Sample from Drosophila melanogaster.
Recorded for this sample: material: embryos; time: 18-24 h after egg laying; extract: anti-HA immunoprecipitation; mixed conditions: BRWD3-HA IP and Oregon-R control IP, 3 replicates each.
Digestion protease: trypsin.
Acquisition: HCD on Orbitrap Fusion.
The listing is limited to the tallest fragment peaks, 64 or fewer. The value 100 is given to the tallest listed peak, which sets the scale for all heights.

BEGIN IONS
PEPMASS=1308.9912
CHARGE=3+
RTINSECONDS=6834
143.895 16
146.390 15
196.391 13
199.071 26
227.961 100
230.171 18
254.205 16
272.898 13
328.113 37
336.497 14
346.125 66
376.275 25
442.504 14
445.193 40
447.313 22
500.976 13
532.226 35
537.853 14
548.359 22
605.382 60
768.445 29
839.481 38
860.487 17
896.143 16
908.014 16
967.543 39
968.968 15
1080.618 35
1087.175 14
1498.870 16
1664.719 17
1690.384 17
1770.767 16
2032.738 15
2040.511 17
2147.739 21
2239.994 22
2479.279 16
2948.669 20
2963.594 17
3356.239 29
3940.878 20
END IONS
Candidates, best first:
1) [+42.0106]-SSEVSSDNPIYGPFFGVMGAASAIIFSALGAAYGTAK[+229.1629] - highly likely, 90%
Modified residues: acetylation on the N-terminus and a TMT 6/10/11-plex tag on K37
Molecular formula: C176[13C]4H271N40[15N]O55S
Protein match: V-type proton ATPase 16 kDa proteolipid subunit c (Vha16-1, P23380)
Residues: 2-38
Peak assignments: y1 +K[+229.1629] (376.28) | y2 +A (447.31) | y3 +T (548.36) | y4 +G (605.38) | y5 +Y (768.45) | y6 +A (839.48) | y8 +GA (967.54) | y9 +L (1080.62) | b3 +[+42.0106]-SSE (346.13) | b4 +V (445.19) | b5 +S (532.23) | b2-H2O (199.07) | b3-H2O (328.11) | whole tag (230.17)